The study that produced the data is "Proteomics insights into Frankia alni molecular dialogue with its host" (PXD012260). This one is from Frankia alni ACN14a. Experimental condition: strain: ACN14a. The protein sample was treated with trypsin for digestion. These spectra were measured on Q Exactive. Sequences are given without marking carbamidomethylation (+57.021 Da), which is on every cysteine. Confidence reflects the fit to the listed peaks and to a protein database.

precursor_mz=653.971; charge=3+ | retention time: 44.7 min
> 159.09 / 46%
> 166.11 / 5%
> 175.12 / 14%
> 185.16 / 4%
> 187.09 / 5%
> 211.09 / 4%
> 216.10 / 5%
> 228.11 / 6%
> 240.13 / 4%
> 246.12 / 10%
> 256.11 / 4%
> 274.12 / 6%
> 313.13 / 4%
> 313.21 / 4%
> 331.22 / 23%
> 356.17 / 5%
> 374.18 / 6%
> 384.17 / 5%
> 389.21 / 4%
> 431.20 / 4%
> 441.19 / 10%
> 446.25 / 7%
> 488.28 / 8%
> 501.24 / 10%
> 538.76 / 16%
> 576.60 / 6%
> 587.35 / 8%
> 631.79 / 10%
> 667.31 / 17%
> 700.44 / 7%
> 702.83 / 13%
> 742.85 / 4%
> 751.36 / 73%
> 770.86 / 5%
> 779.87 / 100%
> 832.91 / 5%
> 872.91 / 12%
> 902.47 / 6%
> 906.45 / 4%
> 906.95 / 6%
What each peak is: 175.12 = y1, 331.22 = y2, 166.11 = y2^2, 446.25 = y3, 538.76 = y9^2, 631.79 = y11^2, 667.31 = y12^2, 702.83 = y13^2, 751.36 = y14^2, 779.87 = y15^2, 872.91 = y16^2, 216.10 = b3, 313.21 = y2-H2O, 742.85 = y14-NH3^2, 770.86 = y15-H2O^2, 384.17 = b4-H2O, 441.19 = b5-H2O, 240.13 = internal PAA, 246.12 = internal SW-CO, 256.11 = internal SW-H2O, 274.12 = internal SW, 159.09 = Imm-W
Potential peptides:
  AGSWGPAAADEMLAADDRR, 99%
Mods: none | Calculated monoisotopic mass: 1958.8905 Da | Explained intensity: 79% | Order taken from the database: A1-S3, A9-D10, E11-D16